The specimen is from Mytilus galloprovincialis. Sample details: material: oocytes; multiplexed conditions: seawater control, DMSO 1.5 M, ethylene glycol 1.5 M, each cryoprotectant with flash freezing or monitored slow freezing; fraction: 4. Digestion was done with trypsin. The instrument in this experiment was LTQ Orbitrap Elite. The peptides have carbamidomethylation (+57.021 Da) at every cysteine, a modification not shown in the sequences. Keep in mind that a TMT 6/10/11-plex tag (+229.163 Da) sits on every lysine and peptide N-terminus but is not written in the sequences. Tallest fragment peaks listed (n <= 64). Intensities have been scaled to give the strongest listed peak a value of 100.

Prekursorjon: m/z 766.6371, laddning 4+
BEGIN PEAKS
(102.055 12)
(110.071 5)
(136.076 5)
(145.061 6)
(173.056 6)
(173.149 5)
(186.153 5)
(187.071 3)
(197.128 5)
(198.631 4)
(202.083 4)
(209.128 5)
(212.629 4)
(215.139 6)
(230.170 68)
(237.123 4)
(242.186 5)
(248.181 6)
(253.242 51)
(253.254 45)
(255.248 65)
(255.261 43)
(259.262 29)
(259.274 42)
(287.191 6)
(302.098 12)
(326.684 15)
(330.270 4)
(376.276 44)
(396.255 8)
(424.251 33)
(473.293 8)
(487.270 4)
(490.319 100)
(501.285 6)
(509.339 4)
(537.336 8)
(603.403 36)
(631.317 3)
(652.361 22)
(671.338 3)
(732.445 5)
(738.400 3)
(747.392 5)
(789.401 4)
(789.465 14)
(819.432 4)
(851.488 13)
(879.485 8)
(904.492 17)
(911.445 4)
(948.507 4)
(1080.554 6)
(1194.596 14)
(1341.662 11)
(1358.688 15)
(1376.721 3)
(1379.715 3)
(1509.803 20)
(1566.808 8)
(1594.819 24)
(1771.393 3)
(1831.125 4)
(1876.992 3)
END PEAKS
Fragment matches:
mz,ion
376.276,y1+
490.319,y2+
603.403,y3+
732.445,y4+
789.465,y5+
287.191,b1+
424.251,b2+
212.629,b2++
537.336,b3+
652.361,b4+
326.684,b4++
879.485,b6+
1080.554,b8+
1194.596,b9+
1341.662,b10+
671.338,b10++
473.293,y2-NH3+
948.507,b7-H2O+
1594.819,b13-CH4SO+
396.255,a2+
509.339,a3+
851.488,a6+
102.055,imm(E)
110.071,imm(H)
230.170,intact tag
Sequence: GHLDNISNNFM[Oxidation]IGATNSENGEINK 0.99
PTMs: oxidation on M11; Molecular formula: C123[13C]8H209N35[15N]2O45S; Calculated mass: 3062.5133 Da; Explained intensity: 50%; Backbone bonds with an ion: 13 of 23; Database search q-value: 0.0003; Taxon: Mytilus galloprovincialis; Order not shown by the fragments: N5-I6, S7-N8, M11-N19